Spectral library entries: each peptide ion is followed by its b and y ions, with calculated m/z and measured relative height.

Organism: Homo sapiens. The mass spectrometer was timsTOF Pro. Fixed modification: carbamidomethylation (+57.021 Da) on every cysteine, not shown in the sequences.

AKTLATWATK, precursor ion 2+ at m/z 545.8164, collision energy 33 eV
248.160	600	y_2
319.198	999	y_3
414.271	500	b_4
505.277	529	y_4
586.356	452	b_6
606.325	559	y_5
677.362	244	y_6
772.435	131	b_7
790.446	333	y_7
891.493	910	y_8
1019.588	196	y_9

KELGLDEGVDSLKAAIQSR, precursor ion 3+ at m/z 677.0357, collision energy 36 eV
371.229	337	b_3
390.210	434	y_3
428.250	171	b_4
443.777	645	y_8 2+
503.294	297	y_4
544.807	645	y_10 2+
572.280	462	b_11 2+
574.331	514	y_5
622.852	788	y_12 2+
645.368	925	y_6
656.361	462	b_6
687.373	999	y_13 2+
728.388	457	b_14 2+
744.886	371	y_14 2+
773.463	245	y_7
829.939	554	y_16 2+
842.425	331	b_8
886.481	480	y_17 2+
886.547	291	y_8
941.494	445	b_9
951.002	651	y_18 2+
973.579	148	y_9
1056.521	525	b_10
1088.606	280	y_10
1143.553	320	b_11
1244.696	342	y_12
1256.637	291	b_12

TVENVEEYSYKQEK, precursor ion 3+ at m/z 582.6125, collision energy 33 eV
276.155	588	y_2
473.237	999	y_7 2+
602.280	472	y_9 2+
695.372	147	y_5
782.404	668	y_6
1074.510	362	y_8
1203.553	67	y_9